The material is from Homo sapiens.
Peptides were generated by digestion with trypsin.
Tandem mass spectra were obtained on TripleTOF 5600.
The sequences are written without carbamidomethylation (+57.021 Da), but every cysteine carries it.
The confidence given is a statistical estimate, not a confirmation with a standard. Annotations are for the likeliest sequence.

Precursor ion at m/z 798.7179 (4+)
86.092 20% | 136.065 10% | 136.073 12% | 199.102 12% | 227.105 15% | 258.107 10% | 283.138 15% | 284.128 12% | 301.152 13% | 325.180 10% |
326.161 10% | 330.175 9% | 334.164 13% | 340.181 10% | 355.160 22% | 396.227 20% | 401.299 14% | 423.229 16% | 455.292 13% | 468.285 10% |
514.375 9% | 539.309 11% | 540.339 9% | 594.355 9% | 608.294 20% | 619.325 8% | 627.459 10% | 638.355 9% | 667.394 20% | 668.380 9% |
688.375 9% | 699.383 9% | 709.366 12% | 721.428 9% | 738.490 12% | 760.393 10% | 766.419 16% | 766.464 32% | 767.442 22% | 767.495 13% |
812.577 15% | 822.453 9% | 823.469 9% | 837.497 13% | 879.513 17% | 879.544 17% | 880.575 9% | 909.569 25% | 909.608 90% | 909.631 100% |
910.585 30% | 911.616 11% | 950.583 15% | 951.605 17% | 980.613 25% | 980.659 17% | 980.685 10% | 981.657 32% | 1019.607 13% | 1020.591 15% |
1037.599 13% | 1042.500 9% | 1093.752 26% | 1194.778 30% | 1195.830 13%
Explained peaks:
Imm-Y 136.073
y8^2 455.292
b4 468.285
y4 514.375
b5 539.309
y5 627.459
b6 667.394
y6-NH3 738.490
b7 766.464
b8 879.544
y8 909.608
b9 950.583
y9 980.613
b10-H2O 1019.607
b10-NH3 1020.591
b10 1037.599
y11 1194.778
Peptide call: KPEIAQVIASYTATGPEQLTLAPGQLILIR
ID confidence: fairly high, 90%
Elemental formula: C145H243N37O43; Calculated monoisotopic mass: 3190.7965 Da; Error: +14.4 ppm; Explained intensity: 32%; Cleavages seen: 12 of 29; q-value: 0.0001; From protein: Intersectin-1 (ITSN1, Q15811); Protein's organism: Homo sapiens; Measured neutral mass: 3190.842 Da; Order not fixed by the main ion series: K1-I4, Y11-L19, T20-L21, P23-Q25, I27-R30